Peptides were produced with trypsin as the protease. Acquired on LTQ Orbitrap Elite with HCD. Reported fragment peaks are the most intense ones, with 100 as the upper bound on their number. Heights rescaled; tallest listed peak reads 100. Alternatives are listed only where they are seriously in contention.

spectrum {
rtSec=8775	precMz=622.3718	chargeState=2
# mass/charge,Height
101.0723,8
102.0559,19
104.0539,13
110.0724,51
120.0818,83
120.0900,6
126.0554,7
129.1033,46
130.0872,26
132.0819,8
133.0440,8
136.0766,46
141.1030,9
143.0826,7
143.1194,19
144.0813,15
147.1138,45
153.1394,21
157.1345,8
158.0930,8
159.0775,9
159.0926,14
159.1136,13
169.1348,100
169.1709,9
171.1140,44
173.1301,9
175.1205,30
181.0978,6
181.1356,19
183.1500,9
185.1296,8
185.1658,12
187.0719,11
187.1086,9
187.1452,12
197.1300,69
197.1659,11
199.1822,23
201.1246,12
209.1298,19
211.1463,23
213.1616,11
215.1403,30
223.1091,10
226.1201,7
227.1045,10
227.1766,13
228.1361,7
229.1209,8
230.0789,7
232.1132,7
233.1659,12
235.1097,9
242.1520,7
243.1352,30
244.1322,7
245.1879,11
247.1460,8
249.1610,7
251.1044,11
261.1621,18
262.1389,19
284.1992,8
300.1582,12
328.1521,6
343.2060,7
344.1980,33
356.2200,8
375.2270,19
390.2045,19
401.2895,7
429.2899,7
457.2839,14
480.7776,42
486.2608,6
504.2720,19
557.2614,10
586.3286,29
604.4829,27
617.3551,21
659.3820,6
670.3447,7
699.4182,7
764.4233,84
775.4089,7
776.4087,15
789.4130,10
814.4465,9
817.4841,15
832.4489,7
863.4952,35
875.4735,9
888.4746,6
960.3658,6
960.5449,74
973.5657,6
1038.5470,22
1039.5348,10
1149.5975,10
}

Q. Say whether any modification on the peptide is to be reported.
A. No reportable modification.

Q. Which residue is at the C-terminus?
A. The residue is lysine (K).

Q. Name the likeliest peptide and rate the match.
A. LGLPVFLELDK
ID confidence: very strong

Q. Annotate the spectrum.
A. y6 (764.42); imm F (120.08); y8 (960.54); y1-H2O (129.10); y1 (147.11); b2 (171.11); y8²⁺ (480.78); y7 (863.50); internal PVF (344.20); internal PVFLE (586.33); y1-NH3 (130.09); y5 (617.36); a2 (143.12); y3 (375.23); internal FLE (390.20); y4 (504.27); imm E (102.06); y2 (262.14); internal LPVF (457.28); b3 (284.20); internal LEL (356.22); y2-H2O (244.13); y4-H2O (486.26)

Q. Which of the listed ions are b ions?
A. b2 and b3.